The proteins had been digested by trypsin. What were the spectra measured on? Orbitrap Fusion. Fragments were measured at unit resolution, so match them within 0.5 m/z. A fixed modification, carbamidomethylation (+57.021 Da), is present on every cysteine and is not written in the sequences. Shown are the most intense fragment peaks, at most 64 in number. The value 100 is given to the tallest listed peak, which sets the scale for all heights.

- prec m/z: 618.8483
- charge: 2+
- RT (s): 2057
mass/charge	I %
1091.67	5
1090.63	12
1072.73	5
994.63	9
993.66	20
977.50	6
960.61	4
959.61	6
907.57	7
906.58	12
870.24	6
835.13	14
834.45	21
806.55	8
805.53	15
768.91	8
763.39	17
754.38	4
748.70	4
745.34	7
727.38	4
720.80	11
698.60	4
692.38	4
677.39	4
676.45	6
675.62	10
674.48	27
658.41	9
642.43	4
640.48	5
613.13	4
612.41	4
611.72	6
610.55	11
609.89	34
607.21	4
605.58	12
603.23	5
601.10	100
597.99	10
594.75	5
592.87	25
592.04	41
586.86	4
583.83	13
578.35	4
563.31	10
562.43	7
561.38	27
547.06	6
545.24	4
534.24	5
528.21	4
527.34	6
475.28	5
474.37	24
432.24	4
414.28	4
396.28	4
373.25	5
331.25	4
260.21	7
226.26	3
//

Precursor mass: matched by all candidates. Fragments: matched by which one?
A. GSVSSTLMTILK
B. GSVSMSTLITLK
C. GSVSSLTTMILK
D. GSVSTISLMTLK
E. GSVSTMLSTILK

E, which is GSVSTMLSTILK.

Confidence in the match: confident
Ion assignments:
* 609.89 = p-H2O 2+
* 674.48 = y6
* 561.38 = y5
* 474.37 = y4
* 993.66 = y9
* 763.39 = b8
* 805.53 = y7
* 906.58 = y8
* 1090.63 = b11
* 563.31 = b6
* 675.62 = y6 M+1
* 658.41 = b7-H2O
* 994.63 = y9 M+1
* 806.55 = y7 M+1
* 562.43 = y5 M+1
* 907.57 = y8 M+1
* 745.34 = b8-H2O
* 260.21 = y2
* 547.06 = y10 2+
* 959.61 = b10-H2O
* 977.50 = b10
* 475.28 = y4 M+1
* 373.25 = y3
* 1091.67 = b11 M+1
* 414.28 = b5-H2O
* 545.24 = b6-H2O
* 432.24 = b5
* 960.61 = b10-H2O M+1
* 331.25 = b4
* 226.26 = b3-H2O